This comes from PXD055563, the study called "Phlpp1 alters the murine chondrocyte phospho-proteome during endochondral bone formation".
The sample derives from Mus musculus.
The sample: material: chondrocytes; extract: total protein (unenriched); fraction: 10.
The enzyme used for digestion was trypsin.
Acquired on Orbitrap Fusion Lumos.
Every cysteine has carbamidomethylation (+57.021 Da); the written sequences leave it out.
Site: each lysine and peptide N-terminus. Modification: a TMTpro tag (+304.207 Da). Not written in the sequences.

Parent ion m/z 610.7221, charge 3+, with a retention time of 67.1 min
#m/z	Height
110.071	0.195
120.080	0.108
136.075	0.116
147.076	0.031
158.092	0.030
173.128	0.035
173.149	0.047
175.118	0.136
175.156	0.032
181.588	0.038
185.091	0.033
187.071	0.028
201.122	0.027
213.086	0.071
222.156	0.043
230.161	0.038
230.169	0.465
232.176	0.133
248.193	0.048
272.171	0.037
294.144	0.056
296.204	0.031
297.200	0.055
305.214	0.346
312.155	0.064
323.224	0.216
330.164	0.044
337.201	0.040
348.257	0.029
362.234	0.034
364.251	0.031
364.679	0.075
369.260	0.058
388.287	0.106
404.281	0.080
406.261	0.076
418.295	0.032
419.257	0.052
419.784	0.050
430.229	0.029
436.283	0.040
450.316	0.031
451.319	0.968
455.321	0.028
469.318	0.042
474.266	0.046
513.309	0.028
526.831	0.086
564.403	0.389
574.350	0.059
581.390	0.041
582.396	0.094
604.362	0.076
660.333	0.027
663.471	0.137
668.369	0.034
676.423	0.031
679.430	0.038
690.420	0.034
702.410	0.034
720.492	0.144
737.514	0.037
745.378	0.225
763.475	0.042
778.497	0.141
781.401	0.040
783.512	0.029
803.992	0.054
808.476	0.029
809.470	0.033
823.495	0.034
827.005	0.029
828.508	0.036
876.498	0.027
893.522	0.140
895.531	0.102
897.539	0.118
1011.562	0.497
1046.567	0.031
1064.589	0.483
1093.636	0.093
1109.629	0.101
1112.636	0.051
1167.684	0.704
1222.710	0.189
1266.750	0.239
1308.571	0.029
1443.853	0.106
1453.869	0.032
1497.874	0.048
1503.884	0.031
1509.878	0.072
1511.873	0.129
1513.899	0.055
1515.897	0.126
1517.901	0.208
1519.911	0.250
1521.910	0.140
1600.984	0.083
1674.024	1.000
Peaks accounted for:
- 451.319: y1 +K
- 564.403: y2 +I
- 663.471: y3 +V
- 778.497: y4 +D
- 893.522: y5 +D
- 1093.636: y7 +TV
- 737.514: b1 +K
- 369.260: b1(2+)
- 419.784: b2(2+) +T
- 469.318: b3(2+) +V
- 526.831: b4(2+) +D
- 1167.684: b5 +D
- 1266.750: b6 +V
- 690.420: b7(2+) +I
- 876.498: y5-NH3
- 305.214: cleaved tag
Candidate: KTVDDVIK (prob. 99%)
PTMs: only the fixed ones
Molecular formula: C64[13C]21H147N13[15N]6O23
Mass error: +0.0 ppm
Bond coverage: 7 of 7
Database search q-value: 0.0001
Measured neutral mass: 1829.144 Da